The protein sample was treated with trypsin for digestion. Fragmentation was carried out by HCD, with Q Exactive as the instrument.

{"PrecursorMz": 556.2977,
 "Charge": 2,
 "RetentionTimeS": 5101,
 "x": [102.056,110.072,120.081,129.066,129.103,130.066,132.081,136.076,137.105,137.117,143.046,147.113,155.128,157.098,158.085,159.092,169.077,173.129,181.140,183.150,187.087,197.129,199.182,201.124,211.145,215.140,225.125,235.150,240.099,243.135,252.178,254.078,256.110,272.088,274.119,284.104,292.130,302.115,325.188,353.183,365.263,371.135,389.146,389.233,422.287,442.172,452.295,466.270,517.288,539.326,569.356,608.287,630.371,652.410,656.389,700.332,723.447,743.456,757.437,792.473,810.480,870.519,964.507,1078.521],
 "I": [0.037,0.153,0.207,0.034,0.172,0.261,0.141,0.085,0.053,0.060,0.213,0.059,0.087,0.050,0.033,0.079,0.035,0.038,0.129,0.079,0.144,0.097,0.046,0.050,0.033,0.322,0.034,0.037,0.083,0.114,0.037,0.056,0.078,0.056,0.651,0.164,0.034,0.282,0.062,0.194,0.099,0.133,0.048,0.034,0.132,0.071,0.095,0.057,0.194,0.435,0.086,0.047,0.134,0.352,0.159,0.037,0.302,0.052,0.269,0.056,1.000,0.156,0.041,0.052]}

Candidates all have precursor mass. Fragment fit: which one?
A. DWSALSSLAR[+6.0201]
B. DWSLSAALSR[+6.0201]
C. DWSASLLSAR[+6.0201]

A, DWSALSSLAR[+6.0201]. How many b and y ions match? 10 for A, 6 for B and 8 for C.

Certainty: 99%
Marked peaks: [(181.14, "y1"), (252.18, "y2"), (365.26, "y3"), (452.30, "y4"), (539.33, "y5"), (652.41, "y6"), (723.45, "y7"), (810.48, "y8"), (302.12, "b2"), (389.15, "b3"), (235.15, "y2-NH3"), (792.47, "y8-H2O"), (284.10, "b2-H2O"), (371.14, "b3-H2O"), (442.17, "b4-H2O"), (274.12, "a2"), (173.13, "internal LS-CO"), (201.12, "internal LS"), (159.09, "immonium W")]